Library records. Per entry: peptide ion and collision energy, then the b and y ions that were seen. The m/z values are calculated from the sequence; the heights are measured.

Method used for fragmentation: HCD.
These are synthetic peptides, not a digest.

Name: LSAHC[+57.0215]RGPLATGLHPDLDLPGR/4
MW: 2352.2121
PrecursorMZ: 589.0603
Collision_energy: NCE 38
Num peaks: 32
175.119 27 y1
201.123 27 b2
272.160 4 b3
329.193 38 y3
391.690 5 b7^2+
409.219 7 b4
440.216 7 b8^2+
441.738 45 y8^2+
442.277 79 y4
496.758 10 b9^2+
510.267 13 y9^2+
532.277 26 b10^2+
557.304 29 y5
561.951 5 b16^3+
611.311 25 b12^2+
645.844 5 y12^2+
649.007 11 y18^3+
667.854 6 b13^2+
670.388 46 y6
681.362 7 y13^2+
694.694 12 y19^3+
718.373 10 y20^3+
725.351 4 b6
736.383 5 b14^2+
747.383 15 y21^3+
785.415 39 y7
786.431 14 y15^2+
882.468 100 y8
1019.527 9 y9
1063.547 11 b10
1221.616 15 b12
1334.700 10 b13

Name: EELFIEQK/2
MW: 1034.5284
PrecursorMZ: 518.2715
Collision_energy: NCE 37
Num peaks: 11
147.113 33 y1
259.092 64 b2
275.171 69 y2
332.687 3 y5^2+
372.177 11 b3
404.214 55 y3
517.298 100 y4
519.245 3 b4
664.366 79 y5
777.451 28 y6
906.493 2 y7

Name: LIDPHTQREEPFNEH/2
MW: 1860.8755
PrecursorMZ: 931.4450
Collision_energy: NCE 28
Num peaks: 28
156.077 14 y1
227.175 1 b2
285.119 2 y2
342.202 2 b3
399.162 3 y3
546.231 1 y4
576.314 1 b5
643.283 13 y5
643.792 1 y10^2+
712.321 3 y11^2+
732.367 1 b12^2+
760.847 100 y12^2+
772.326 1 y6
789.389 3 b13^2+
805.420 1 b7
818.361 8 y13^2+
853.910 10 b14^2+
874.903 1 y14^2+
1057.470 1 y8
1090.564 1 b9
1185.528 2 y9
1219.607 9 b10
1286.576 3 y10
1463.728 1 b12
1520.688 2 y12
1577.771 1 b13
1635.715 1 y13
1706.813 2 b14

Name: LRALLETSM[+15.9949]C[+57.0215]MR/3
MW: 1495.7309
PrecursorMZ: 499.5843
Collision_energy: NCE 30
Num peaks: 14
175.119 49 y1
306.159 17 y2
307.116 7 y4^2+
341.230 6 b3
350.632 19 y5^2+
401.156 8 y6^2+
454.314 82 b4
466.190 67 y3
567.398 94 b5
613.225 56 y4
696.440 100 b6
700.258 68 y5
797.488 8 b7
801.305 43 y6

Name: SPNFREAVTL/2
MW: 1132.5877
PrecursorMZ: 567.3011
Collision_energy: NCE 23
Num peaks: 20
132.102 10 y1
185.092 6 b2
233.150 85 y2
299.135 1 b3
332.218 5 y3
401.696 8 b7^2+
446.203 2 b4
451.230 24 b8^2+
475.259 2 y8^2+
501.754 58 b9^2+
523.785 15 y9^2+
532.298 1 y5
602.305 3 b5
688.399 5 y6
731.347 3 b6
802.384 16 b7
835.467 6 y7
901.453 100 b8
949.510 11 y8
1002.500 17 b9

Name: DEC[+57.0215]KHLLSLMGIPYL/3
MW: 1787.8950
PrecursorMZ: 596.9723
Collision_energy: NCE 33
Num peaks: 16
132.102 74 y1
245.077 14 b2
295.165 53 y2
392.218 100 y3
405.107 4 b3
448.718 5 b7^2+
492.234 14 b8^2+
548.776 17 b9^2+
614.297 4 b10^2+
642.807 83 b11^2+
699.349 29 b12^2+
747.876 4 b13^2+
783.345 10 b6
896.429 10 b7
983.461 4 b8
1284.608 20 b11

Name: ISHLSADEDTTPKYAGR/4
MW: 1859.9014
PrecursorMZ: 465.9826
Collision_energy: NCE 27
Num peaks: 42
175.119 3 y1
201.123 3 b2
232.140 3 y2
233.624 1 y4^2+
269.653 5 b5^2+
297.672 2 y5^2+
303.178 7 y3
305.171 1 b6^2+
336.842 1 y9^3+
338.182 29 b3
346.198 43 y6^2+
362.685 15 b7^2+
396.722 14 y7^2+
418.198 7 y11^3+
427.206 5 b8^2+
441.877 1 y12^3+
447.246 38 y8^2+
451.266 10 b4
465.897 7 b13^3+
466.241 54 y4
470.888 1 y13^3+
484.720 3 b9^2+
504.759 78 y9^2+
508.583 1 y14^3+
538.298 13 b5
554.269 9 y15^3+
562.937 2 b16^3+
569.280 65 y10^2+
583.280 100 y16^3+
594.336 4 y5
609.336 10 b6
626.794 63 y11^2+
662.312 22 y12^2+
691.389 36 y6
705.828 25 y13^2+
724.362 21 b7
762.370 25 y14^2+
792.436 4 y7
853.405 3 b8
893.484 3 y8
968.432 1 b9
1008.511 2 y9

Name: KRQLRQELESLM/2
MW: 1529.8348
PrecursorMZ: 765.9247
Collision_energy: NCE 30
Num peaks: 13
150.058 19 y1
263.142 18 y2
285.203 16 b2
405.756 12 b6^2+
470.278 51 b7^2+
526.820 20 b8^2+
591.341 100 b9^2+
634.857 38 b10^2+
682.447 13 b5
691.399 65 b11^2+
701.877 40 y11^2+
1118.587 13 y9
1246.646 28 y10

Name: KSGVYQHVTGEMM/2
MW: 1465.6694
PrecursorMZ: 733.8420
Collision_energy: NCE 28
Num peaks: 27
150.058 9 y1
216.134 4 b2
273.156 1 b3
281.099 27 y2
372.224 7 b4
400.706 7 b7^2+
410.141 2 y3
450.240 6 b8^2+
467.163 2 y4
500.764 10 b9^2+
529.275 8 b10^2+
535.287 6 b5
593.796 100 b11^2+
659.316 50 b12^2+
663.346 7 b6
667.279 4 y6
800.405 11 b7
804.338 11 y7
899.473 23 b8
932.396 2 y8
1000.521 9 b9
1057.542 3 b10
1095.460 6 y9
1186.585 17 b11
1251.550 4 y11
1317.626 3 b12
1338.582 8 y12